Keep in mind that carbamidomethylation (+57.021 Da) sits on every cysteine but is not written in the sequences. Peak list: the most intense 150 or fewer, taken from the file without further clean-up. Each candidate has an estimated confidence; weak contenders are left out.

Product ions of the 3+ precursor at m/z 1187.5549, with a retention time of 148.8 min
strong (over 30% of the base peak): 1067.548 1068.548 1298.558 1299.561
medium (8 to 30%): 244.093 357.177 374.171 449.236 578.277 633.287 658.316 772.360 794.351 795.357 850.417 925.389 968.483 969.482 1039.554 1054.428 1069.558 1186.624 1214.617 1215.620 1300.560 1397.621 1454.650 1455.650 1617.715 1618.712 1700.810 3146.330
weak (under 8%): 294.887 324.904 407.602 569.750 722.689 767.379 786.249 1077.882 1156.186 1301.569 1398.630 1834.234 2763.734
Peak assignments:
m/z 449.236: y4
m/z 578.277: y5 +E
m/z 794.351: y7 +SE
m/z 925.389: y8 +M
m/z 1054.428: y9 +E
m/z 1298.558: y11 +PF
m/z 1397.621: y12 +V
m/z 1454.650: y13 +G
m/z 1617.715: y14 +Y
m/z 658.316: b6
m/z 772.360: b7 +N
m/z 968.483: b9 +PV
m/z 1067.548: b10 +V
m/z 1214.617: b11 +F
m/z 850.417: b15++
m/z 1039.554: a10
m/z 1186.624: a11
m/z 244.093: internal-EN
m/z 357.177: internal-LEN
m/z 374.171: internal-PFE
m/z 969.482: b9 13C
m/z 1068.548: b10 13C
m/z 1069.558: b10 13C2
m/z 1215.620: b11 13C
m/z 1299.561: y11 13C
m/z 1300.560: y11 13C2
m/z 1301.569: y11 13C3
m/z 1398.630: y12 13C
m/z 1455.650: y13 13C
m/z 1618.712: y14 13C
Top candidate: SAIRDDNPVVFLENELMYGVPFEMSEESQSK - 99%
Mods: none
Molecular formula: C155H238N38O54S2
Precursor error: -1.6 ppm
Share of listed intensity explained: 83%
Protein: Pyruvate dehydrogenase E1 component subunit beta (PDHB, A0A671XX00)
Location: 272-302
Observed mass: 3559.643 Da
Order not shown by the fragments: S1-D6, P8-V9, L12-E15, L16-M17, P21-F22, S25-E26, S28-K31

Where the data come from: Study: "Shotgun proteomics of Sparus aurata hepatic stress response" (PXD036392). organism=Sparus aurata. The sample: material: liver; trial: hypoxia; time: 48 h. Digestion protease: trypsin. MS/MS acquired on Q Exactive.